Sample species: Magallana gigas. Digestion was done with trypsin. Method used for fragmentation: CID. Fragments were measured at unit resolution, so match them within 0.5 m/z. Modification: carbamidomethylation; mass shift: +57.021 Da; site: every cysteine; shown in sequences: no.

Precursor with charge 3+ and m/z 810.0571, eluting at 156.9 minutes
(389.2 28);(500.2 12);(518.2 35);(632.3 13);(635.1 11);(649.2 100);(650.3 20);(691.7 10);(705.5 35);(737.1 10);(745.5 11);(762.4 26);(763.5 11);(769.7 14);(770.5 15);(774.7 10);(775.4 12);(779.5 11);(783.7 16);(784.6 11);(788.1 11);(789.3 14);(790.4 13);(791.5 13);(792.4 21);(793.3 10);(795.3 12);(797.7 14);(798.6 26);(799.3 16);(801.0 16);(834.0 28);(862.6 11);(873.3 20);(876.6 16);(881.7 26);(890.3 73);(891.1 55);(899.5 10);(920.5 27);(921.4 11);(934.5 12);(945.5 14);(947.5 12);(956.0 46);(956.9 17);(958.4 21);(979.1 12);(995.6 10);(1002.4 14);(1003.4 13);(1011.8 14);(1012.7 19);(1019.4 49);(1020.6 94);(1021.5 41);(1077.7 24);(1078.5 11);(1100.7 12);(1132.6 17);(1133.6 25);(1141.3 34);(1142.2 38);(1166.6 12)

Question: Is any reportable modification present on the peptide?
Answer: Modifications to report: none.

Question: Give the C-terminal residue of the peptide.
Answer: K (lysine).

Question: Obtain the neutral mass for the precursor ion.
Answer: In daltons, 2427.149, from (m/z − 1.00728) × 3.

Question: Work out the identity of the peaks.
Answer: 389.2 = y3, 518.2 = y4, 649.2 = y5, 762.4 = y6, 890.3 = y7, 1132.6 = y9, 1100.7 = y18(2+), 920.5 = b8, 1133.6 = b10, 834.0 = b14(2+), 956.0 = b16(2+), 1020.6 = b17(2+), 1077.7 = b18(2+), 1141.3 = b19(2+), 500.2 = y4-H2O, 705.5 = y11(2+) or b12(2+), 1002.4 = b9-NH3 or y8-NH3, 1019.4 = y8 or b9, 650.3 = y5 isotope, 763.5 = y6 isotope, 921.4 = b8 isotope

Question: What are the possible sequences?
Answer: VEDFKDSVVNYLEQLMENQK
Estimated confidence: 90%